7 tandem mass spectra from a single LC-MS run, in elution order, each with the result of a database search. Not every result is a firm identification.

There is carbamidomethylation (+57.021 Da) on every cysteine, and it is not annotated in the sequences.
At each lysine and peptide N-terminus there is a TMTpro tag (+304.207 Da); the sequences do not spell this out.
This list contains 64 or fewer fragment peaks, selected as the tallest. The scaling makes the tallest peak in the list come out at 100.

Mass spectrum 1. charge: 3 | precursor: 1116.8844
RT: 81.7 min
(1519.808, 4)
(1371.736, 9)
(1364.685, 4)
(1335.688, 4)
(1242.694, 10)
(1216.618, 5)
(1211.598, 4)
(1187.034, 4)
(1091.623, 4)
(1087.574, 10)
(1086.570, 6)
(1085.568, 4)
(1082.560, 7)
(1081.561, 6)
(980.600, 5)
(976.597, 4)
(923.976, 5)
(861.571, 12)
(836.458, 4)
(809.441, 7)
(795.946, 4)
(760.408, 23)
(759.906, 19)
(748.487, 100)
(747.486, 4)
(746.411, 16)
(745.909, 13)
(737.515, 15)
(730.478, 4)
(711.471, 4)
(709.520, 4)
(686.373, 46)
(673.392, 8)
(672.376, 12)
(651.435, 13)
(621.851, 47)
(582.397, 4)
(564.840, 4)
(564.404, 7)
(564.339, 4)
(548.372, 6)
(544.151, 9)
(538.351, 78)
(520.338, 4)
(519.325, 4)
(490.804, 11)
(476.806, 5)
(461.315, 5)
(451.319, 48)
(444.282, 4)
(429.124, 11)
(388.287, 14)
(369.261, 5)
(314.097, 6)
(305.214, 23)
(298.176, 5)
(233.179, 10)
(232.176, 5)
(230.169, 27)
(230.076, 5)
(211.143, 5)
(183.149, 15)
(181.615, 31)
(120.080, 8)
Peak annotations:
| m/z | ion |
|---|---|
| 451.319 | y(1) +K |
| 538.351 | y(2) +S |
| 651.435 | y(3) +I |
| 748.487 | y(4) +P |
| 861.571 | y(5) +L |
| 976.597 | y(6) +D |
| 1091.623 | y(7) +D |
| 737.515 | b(1) +K |
| 369.261 | b(1)^2 |
| 980.600 | b(4) +GGE |
| 490.804 | b(4)^2 |
| 564.339 | b(5)^2 +F |
| 1242.694 | b(6) +D |
| 621.851 | b(6)^2 |
| 1371.736 | b(7) +E |
| 686.373 | b(7)^2 |
| 759.906 | b(8)^2 +F |
| 809.441 | b(9)^2 +V |
| 923.976 | b(11)^2 +ND |
| 520.338 | y(2)-18 |
| 730.478 | y(4)-18 |
| 709.520 | a(1) |
| 183.149 | internal LP-28 |
| 211.143 | internal LP |
| 230.076 | internal ND |
| 298.176 | internal PIS |
| 120.080 | imm F |
| 305.214 | tag ion |
| 564.840 | b(5)^2 13C |
| 760.408 | b(8)^2 13C |
Peptide call: KGGEFDEFVNDDT(+79.97)DDDLPISK
Estimated probability: 99%
Monoisotopic mass: 3347.6268 Da; Matched intensity: 67%; Cleavages seen: 15 of 20; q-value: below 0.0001; Organism: Homo sapiens; Observed mass: 3347.631 Da; Order not fixed by the main ion series: G2-E4, N10-D11, D12-D14

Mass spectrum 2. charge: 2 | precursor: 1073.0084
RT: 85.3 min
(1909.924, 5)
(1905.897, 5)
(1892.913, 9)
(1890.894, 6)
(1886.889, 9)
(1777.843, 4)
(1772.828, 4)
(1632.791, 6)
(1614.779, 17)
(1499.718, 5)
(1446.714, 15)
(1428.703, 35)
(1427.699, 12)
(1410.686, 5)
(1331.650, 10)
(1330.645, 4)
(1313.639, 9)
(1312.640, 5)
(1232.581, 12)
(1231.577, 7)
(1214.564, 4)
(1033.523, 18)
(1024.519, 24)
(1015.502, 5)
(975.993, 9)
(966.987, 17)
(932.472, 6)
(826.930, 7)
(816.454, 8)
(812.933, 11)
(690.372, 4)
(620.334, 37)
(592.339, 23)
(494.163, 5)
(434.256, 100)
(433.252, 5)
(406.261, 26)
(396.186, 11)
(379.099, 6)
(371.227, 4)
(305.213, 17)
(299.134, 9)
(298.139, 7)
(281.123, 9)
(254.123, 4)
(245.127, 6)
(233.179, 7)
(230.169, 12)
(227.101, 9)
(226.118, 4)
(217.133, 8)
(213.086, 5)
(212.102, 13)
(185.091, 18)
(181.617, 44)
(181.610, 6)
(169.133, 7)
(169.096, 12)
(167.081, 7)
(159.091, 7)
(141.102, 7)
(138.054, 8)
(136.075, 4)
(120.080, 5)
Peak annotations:
| m/z | ion |
|---|---|
| 494.163 | y(4) |
| 434.256 | b(1) +E |
| 620.334 | b(2) +W |
| 816.454 | b(4) +PV |
| 185.091 | y(2)-98 |
| 299.134 | y(3)-98 |
| 379.099 | y(3)-18 |
| 396.186 | y(4)-98 |
| 1231.577 | y(11)-98 |
| 1330.645 | y(12)-98 |
| 1427.699 | y(13)-98 |
| 406.261 | a(1) |
| 592.339 | a(2) |
| 120.080 | imm F |
| 159.091 | imm W |
| 305.213 | tag ion |
Peptide call: EWPVSSFNRPFPNS(+79.97)P
Estimated probability: 95%
Monoisotopic mass: 2144.0053 Da; Matched intensity: 39%; Cleavages seen: 4 of 14; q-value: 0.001; Organism: Homo sapiens; Observed mass: 2144.002 Da; Order not fixed by the main ion series: P3-V4, S5-F11, P12-P15

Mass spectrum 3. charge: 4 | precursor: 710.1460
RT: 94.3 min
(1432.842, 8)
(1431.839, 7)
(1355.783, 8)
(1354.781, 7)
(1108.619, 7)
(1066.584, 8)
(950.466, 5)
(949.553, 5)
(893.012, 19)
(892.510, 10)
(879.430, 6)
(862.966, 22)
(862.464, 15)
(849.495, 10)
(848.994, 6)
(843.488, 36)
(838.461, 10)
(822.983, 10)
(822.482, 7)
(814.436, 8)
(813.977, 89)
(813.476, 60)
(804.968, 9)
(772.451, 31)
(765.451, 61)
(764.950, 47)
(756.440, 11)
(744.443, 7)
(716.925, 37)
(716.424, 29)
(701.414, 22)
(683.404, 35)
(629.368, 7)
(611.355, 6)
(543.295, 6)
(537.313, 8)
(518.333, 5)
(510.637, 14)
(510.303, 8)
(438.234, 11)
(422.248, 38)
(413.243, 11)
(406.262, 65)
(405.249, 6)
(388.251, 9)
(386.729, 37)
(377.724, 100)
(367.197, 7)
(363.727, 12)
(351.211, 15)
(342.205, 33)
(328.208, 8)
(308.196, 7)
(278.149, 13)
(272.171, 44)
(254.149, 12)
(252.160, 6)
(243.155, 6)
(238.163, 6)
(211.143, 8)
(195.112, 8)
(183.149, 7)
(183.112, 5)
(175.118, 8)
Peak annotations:
| m/z | ion |
|---|---|
| 175.118 | y(1) +R |
| 272.171 | y(2) +P |
| 862.464 | y(16)^2 |
| 406.262 | b(1) +T |
| 701.414 | b(4) +PPT |
| 772.451 | b(5) +A |
| 843.488 | b(6) +A |
| 537.313 | y(5)-98 |
| 1108.619 | y(11)-98 |
| 611.355 | y(12)-98^2 |
| 1431.839 | y(14)-98 |
| 716.424 | y(14)-98^2 |
| 764.950 | y(15)-98^2 |
| 813.476 | y(16)-98^2 |
| 848.994 | y(17)-98^2 |
| 892.510 | y(18)-98^2 |
| 683.404 | b(4)-18 |
| 308.196 | internal PPL |
| 367.197 | internal PPTA |
| 405.249 | internal PPPL |
| 438.234 | internal PPTAA |
| 518.333 | internal PPPLI |
| 716.925 | y(14)-98^2 13C |
| 765.451 | y(15)-98^2 13C |
| 813.977 | y(16)-98^2 13C |
| 849.495 | y(17)-98^2 13C |
| 862.966 | y(16)^2 13C |
| 893.012 | y(18)-98^2 13C |
| 1432.842 | y(14)-98 13C |
Peptide call: TPPTAALSAPPPLISTLGGRPVS(+79.97)PR
Estimated probability: 85%
Other contenders: TPPTAALSAPPPLIS(+79.97)TLGGRPVSPR - 10%
Monoisotopic mass: 2836.5537 Da; Matched intensity: 60%; Cleavages seen: 7 of 24; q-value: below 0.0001; Organism: Homo sapiens; Observed mass: 2836.555 Da; Order not fixed by the main ion series: P2-T4, L7-A9, P10-S23

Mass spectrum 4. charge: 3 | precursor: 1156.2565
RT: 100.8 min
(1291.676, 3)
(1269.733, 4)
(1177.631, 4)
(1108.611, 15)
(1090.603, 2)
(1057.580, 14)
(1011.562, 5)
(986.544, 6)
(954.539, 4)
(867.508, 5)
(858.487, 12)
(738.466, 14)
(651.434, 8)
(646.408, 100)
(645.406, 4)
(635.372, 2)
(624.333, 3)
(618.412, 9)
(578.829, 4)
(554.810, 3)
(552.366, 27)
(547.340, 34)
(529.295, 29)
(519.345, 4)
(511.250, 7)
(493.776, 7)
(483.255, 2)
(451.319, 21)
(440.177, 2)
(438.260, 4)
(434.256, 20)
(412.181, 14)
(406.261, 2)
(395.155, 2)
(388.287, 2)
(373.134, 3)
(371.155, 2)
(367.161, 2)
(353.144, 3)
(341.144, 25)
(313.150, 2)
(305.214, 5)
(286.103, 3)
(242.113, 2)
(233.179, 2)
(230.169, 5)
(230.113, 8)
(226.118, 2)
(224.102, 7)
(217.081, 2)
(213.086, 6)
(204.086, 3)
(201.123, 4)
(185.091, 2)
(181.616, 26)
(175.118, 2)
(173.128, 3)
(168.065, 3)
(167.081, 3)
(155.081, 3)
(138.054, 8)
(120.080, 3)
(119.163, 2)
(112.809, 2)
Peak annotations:
| m/z | ion |
|---|---|
| 451.319 | y(1) +K |
| 552.366 | y(2) +T |
| 651.434 | y(3) +V |
| 738.466 | y(4) +S |
| 867.508 | y(5) +E |
| 954.539 | y(6) +S |
| 1011.562 | y(7) +G |
| 1108.611 | y(8) +P |
| 554.810 | y(8)^2 |
| 434.256 | b(1) +E |
| 547.340 | b(2) +L |
| 646.408 | b(3) +V |
| 858.487 | b(5) +PD |
| 986.544 | b(6) +Q |
| 1057.580 | b(7) +A |
| 1269.733 | b(9) +VI |
| 1090.603 | y(8)-18 |
| 1177.631 | y(9)-98 |
| 1291.676 | y(10)-98 |
| 406.261 | a(1) |
| 519.345 | a(2) |
| 618.412 | a(3) |
| 155.081 | internal PG |
| 173.128 | internal IS-28 |
| 185.091 | internal PD-28 |
| 201.123 | internal IS |
| 213.086 | internal PD |
| 217.081 | internal SE |
| 224.102 | internal PGS-18 |
| 242.113 | internal PGS |
| 341.144 | internal PDQ |
| 371.155 | internal PGSE |
| 412.181 | internal PDQA |
| 511.250 | internal PDQAV |
| 624.333 | internal PDQAVI |
| 120.080 | imm F |
| 305.214 | tag ion |
Peptide call: ELVPDQAVISDSTFSLANS(+79.97)PGSESVTK
Estimated probability: 95%
Monoisotopic mass: 3465.7413 Da; Matched intensity: 75%; Cleavages seen: 15 of 26; Organism: Homo sapiens; Observed mass: 3465.748 Da; Order not fixed by the main ion series: P4-D5, V8-I9, S10-S19

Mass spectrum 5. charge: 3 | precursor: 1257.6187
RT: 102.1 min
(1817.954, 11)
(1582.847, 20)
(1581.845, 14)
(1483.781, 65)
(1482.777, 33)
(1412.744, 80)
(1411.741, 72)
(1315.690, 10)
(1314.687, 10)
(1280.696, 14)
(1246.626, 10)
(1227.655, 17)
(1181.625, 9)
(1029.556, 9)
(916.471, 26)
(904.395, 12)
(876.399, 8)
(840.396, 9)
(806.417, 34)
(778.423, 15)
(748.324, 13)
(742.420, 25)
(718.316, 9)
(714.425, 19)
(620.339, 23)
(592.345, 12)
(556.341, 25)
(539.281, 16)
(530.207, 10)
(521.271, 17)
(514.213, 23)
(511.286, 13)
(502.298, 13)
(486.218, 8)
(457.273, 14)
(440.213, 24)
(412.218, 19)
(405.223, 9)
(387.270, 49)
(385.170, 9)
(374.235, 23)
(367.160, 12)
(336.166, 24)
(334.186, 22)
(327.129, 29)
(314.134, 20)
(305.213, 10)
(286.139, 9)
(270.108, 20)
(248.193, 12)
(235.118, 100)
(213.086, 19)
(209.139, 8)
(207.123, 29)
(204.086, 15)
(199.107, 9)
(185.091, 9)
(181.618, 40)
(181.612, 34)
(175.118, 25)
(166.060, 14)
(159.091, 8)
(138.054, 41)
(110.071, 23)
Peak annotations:
| m/z | ion |
|---|---|
| 175.118 | y(1) +R |
| 387.270 | y(3) +VI |
| 502.298 | y(4) +D |
| 916.471 | y(8) |
| 1029.556 | y(9) +L |
| 1227.655 | y(11) +PT |
| 1314.687 | y(12) +S |
| 1411.741 | y(13) +P |
| 1482.777 | y(14) +A |
| 1581.845 | y(15) +V |
| 718.316 | b(3) +S(+79.97)M(+15.99)V |
| 904.395 | b(4) +W |
| 521.271 | b(2)-98 |
| 620.339 | b(3)-98 |
| 806.417 | b(4)-98 |
| 840.396 | b(4)-64 |
| 876.399 | a(4) |
| 270.108 | internal PGD |
| 286.139 | internal DGL |
| 314.134 | internal PDT |
| 327.129 | internal PGDG |
| 334.186 | internal PHV |
| 385.170 | internal PDTA |
| 405.223 | internal PHVA |
| 440.213 | internal PGDGL |
| 514.213 | internal PDTAE |
| 530.207 | internal PSTED |
| 539.281 | internal PGDGLV |
| 110.071 | imm H |
| 159.091 | imm W |
| 305.213 | tag ion |
| 1315.690 | y(12) 13C |
| 1412.744 | y(13) 13C |
| 1582.847 | y(15) 13C |
Peptide call: S(+79.97)M(+15.99)VWPGDGLVPDTAEPHVAPSPTLPSTEDVIR
Estimated probability: 90%
Monoisotopic mass: 3769.8235 Da; Matched intensity: 52%; Cleavages seen: 12 of 31; Organism: Homo sapiens; Observed mass: 3769.834 Da; Order not fixed by the main ion series: S1-V3, P5-H17, P22-T23, P25-E28, V30-I31

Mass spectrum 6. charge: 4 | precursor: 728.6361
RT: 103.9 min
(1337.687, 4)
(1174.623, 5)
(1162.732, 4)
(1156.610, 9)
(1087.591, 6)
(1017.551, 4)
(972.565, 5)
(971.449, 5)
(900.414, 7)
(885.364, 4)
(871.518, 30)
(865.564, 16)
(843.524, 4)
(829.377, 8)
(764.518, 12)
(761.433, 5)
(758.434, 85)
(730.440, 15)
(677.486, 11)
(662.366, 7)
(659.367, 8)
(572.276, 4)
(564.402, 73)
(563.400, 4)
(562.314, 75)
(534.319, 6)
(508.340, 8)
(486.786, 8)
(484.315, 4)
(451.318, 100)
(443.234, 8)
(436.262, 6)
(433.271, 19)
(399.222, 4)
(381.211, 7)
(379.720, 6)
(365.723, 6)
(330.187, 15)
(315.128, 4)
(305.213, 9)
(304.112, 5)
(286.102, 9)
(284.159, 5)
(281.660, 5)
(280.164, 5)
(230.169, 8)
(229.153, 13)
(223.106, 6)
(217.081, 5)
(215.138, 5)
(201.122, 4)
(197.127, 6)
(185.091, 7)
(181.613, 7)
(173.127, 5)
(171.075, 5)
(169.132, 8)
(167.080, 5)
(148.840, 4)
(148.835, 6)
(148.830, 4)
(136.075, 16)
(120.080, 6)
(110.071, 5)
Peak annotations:
| m/z | ion |
|---|---|
| 451.318 | y(1) +K |
| 564.402 | y(2) +I |
| 677.486 | y(3) +L |
| 764.518 | y(4) +S |
| 865.564 | y(5) +T |
| 1162.732 | y(8) +PSI |
| 433.271 | b(1) +Q |
| 562.314 | b(2) +E |
| 659.367 | b(3) +P |
| 758.434 | b(4) +V |
| 871.518 | b(5) +I |
| 972.565 | b(6) +T |
| 1087.591 | b(7) +D |
| 1174.623 | b(8) +S |
| 1337.687 | b(9) +Y |
| 1156.610 | b(8)-18 |
| 534.319 | a(2) |
| 730.440 | a(4) |
| 843.524 | a(5) |
| 167.080 | internal PS-18 |
| 169.132 | internal PV-28 |
| 173.127 | internal SI-28 |
| 185.091 | internal PS |
| 197.127 | internal PV |
| 201.122 | internal SI |
| 215.138 | internal IT |
| 217.081 | internal TD |
| 286.102 | internal TDS-18 |
| 304.112 | internal TDS |
| 399.222 | internal PSIT |
| 136.075 | imm Y |
| 305.213 | tag ion |
Peptide call: QEPVITDSYSGST(+79.97)PSITSLIK
Estimated probability: 50%
Other contenders: QEPVITDSYSGS(+79.97)TPSITSLIK - 25%; QEPVITDSYS(+79.97)GSTPSITSLIK - 20%
Organism: Homo sapiens; Observed mass: 2910.515 Da

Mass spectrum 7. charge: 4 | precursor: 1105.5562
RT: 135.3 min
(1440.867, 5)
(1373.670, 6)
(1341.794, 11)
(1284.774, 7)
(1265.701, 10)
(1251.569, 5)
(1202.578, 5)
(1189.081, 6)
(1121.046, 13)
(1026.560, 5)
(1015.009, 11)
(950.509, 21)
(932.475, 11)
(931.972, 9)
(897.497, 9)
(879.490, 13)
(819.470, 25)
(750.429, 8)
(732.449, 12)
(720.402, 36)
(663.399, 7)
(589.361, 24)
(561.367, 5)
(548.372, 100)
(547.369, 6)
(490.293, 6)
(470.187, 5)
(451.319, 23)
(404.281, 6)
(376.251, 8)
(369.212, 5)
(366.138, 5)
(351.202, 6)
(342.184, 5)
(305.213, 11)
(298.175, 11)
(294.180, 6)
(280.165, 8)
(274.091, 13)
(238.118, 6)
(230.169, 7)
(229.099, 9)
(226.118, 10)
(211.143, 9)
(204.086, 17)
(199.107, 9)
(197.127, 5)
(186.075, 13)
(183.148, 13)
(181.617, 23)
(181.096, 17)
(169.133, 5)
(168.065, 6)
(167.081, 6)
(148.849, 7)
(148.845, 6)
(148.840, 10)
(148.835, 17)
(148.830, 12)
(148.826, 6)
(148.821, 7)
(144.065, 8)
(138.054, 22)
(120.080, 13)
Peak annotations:
| m/z | ion |
|---|---|
| 451.319 | y(1) +K |
| 548.372 | y(2) +P |
| 663.399 | y(3) +D |
| 750.429 | y(4) +S |
| 897.497 | y(5) +F |
| 1265.701 | y(9) |
| 376.251 | b(1) +A |
| 490.293 | b(3) +GG |
| 589.361 | b(4) +V |
| 720.402 | b(5) +M |
| 819.470 | b(6) +V |
| 950.509 | b(7) +M |
| 931.972 | b(16)^2 |
| 1251.569 | b(21)^2 |
| 879.490 | y(5)-18 |
| 1015.009 | b(18)-98^2 |
| 1121.046 | b(20)-98^2 |
| 1202.578 | b(21)-98^2 |
| 561.367 | a(4) |
| 181.096 | internal PT-18 |
| 183.148 | internal LP-28 |
| 199.107 | internal PT |
| 211.143 | internal LP |
| 229.099 | internal MP |
| 280.165 | internal PLS-18 |
| 298.175 | internal PLS |
| 342.184 | internal PML |
| 369.212 | internal PLSA |
| 470.187 | internal PEGAD |
| 120.080 | imm F |
| 305.213 | tag ion |
| 932.475 | b(16)^2 13C |
Peptide call: AGGVMVMPEGADTVSRPS(+79.97)PDYPMLPTIPLSAFSDPK
Estimated probability: 85%
Monoisotopic mass: 4418.1899 Da; Matched intensity: 62%; Cleavages seen: 14 of 35; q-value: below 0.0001; Organism: Homo sapiens; Observed mass: 4418.196 Da; Order not fixed by the main ion series: P8-R16, P17-Y21, P22-I27, P28-A31

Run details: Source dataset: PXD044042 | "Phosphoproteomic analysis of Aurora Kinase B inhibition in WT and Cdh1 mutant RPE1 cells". The biological material was derived from Homo sapiens. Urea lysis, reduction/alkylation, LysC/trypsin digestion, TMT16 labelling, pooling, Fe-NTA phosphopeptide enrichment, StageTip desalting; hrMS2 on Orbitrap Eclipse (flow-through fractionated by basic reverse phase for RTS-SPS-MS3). Experimental condition: strain: RPE1; material: cells; tmt mix: wild type and Cdh1 mutant, barasertib and untreated. The digest was prepared with trypsin. Note that the data were acquired on Orbitrap Eclipse with HCD fragmentation.